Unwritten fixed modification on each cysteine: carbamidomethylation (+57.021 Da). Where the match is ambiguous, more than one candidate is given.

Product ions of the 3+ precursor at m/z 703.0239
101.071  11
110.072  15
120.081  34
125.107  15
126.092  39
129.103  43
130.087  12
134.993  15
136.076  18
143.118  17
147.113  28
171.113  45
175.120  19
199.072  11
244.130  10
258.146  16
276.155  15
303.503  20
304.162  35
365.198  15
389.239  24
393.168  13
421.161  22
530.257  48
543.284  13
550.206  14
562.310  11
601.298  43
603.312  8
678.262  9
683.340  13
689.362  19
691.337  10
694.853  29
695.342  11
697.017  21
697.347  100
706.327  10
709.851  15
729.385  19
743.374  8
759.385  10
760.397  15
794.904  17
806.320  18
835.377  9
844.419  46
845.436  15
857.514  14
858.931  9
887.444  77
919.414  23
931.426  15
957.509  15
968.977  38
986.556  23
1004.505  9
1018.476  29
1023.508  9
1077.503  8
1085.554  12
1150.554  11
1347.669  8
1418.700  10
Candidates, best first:
#1 [Acetyl]-KYGGAAVAFDQIDKAPEER, 90%
Chemical formula: C93H143N25O31
Calculated mass: 2106.0382 Da
Precursor mass error: +5.5 ppm
Matched intensity: 57%
Cleavages seen: 15 of 18
Protein: Elongation factor Tu (tuf, A0ABT6T976)
Location: 39-57
Precursor neutral mass: 2106.050 Da
Order not shown by the fragments: G4-A5, F9-D10, P16-E17
Fragment assignments:
- precursor-NH3(3+), 697.347
- y17(2+), 887.444
- y4, 530.257
- y7, 844.419
- b1, 171.113
- y5, 601.298
- y18(2+), 968.977
- y2, 304.162
- imm. F, 120.081
- precursor-H2O(3+), 697.017
- y6, 729.385
- b7, 689.362
- y1, 175.120
- imm. Y, 136.076
- a1, 143.118
- y14(2+), 794.904
- y6(2+), 365.198
- y8, 957.509
- b8, 760.397
- y12(2+), 709.851
- y9(2+), 543.284
- y9, 1085.554
- imm. Q, 101.071
- b11, 1150.554
- y12, 1418.700
- int DK, 244.130
- y13(2+), 759.385
- y16(2+), 858.931
- b8-NH3, 743.374
- y11, 1347.669

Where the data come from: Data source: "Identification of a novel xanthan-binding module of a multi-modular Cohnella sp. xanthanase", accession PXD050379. Taxon: Cohnella sp. The sample: strain: 56 VKM B-36720; genome: JAZDQE000000000; material: culture supernatant (secretome); extract: in-gel tryptic digest. Digestion of the proteins employed trypsin. Peptides were fragmented with HCD and the spectra were recorded on Q Exactive HF.